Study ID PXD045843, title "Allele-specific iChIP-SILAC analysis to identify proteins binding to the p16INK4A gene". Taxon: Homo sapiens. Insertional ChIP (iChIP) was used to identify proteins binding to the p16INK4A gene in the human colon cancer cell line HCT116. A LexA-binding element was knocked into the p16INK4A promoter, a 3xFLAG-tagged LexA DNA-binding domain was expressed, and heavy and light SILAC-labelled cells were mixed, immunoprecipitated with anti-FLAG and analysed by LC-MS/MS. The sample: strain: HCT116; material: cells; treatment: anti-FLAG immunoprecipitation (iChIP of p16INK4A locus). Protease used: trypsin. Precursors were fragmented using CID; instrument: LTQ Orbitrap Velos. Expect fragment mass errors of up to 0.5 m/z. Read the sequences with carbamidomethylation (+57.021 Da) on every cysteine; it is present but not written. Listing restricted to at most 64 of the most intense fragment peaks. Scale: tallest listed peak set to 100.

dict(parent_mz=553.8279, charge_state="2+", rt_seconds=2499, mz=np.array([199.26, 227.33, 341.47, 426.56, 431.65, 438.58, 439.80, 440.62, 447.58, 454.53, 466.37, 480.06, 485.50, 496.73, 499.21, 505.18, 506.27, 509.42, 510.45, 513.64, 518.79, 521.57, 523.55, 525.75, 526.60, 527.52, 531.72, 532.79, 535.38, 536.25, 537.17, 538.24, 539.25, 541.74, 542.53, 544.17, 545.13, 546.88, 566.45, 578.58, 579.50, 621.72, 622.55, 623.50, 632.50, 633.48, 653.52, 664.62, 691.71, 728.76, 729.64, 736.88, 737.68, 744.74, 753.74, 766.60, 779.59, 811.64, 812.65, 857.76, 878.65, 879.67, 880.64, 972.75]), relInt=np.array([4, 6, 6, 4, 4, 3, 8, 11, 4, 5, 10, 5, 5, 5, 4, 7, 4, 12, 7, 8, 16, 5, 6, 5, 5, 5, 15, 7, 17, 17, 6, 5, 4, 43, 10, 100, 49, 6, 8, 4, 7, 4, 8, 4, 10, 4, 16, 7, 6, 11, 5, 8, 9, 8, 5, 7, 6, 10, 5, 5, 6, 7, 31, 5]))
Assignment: ILNLSGNELK(+6)
Est. probability: 0.95
Modifications: a heavy SILAC label on K10 | Elemental formula: C42[13C]6H85N13O16 | Monoisotopic mass: 1105.6439 Da | Explained intensity: 16% | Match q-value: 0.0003 | From protein: Nuclear RNA export factor 1 (NXF1, Q9UBU9) | Residues: 295-304 | Neutral mass: 1105.641 Da | Order not shown by the fragments: N7-K10
What each peak is: 880.64 = y8, 653.52 = y6, 509.42 = y4, 566.45 = y5, 766.60 = y7, 341.47 = b3, 523.55 = b5-H2O, 227.33 = b2, 454.53 = b4, 199.26 = a2